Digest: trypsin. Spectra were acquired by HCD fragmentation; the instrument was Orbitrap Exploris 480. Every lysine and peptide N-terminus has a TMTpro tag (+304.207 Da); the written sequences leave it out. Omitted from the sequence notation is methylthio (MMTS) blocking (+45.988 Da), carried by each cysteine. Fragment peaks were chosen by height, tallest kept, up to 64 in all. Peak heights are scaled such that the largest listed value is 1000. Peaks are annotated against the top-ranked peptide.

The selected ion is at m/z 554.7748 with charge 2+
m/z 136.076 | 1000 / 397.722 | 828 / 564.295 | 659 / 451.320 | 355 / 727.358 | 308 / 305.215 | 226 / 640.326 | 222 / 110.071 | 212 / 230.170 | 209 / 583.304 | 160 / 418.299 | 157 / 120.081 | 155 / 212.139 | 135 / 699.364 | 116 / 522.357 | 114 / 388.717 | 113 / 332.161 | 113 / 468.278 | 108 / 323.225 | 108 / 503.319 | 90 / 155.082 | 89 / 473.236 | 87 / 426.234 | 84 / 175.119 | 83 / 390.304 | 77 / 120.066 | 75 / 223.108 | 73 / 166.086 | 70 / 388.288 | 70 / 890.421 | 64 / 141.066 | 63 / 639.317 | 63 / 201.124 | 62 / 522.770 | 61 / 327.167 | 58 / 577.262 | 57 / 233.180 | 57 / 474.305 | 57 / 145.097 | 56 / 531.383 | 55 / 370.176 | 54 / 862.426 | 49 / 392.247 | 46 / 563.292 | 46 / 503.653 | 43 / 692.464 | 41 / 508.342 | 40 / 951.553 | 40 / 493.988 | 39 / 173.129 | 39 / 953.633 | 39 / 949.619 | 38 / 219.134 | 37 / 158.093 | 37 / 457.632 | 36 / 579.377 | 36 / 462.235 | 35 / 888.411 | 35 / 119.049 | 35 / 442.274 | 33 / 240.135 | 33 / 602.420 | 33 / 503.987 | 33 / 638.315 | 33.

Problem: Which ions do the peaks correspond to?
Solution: y1 +T (120.066); y2 +V (219.134); b1 +S (392.247); b3 +GD (564.295); b4 +Y (727.358); b5 +Y (890.421); y2-18 (201.124); a4 (699.364); a5 (862.426); Y immonium (136.076); whole tag (305.215)

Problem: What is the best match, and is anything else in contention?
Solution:
- SGDYYVT, probability 0.90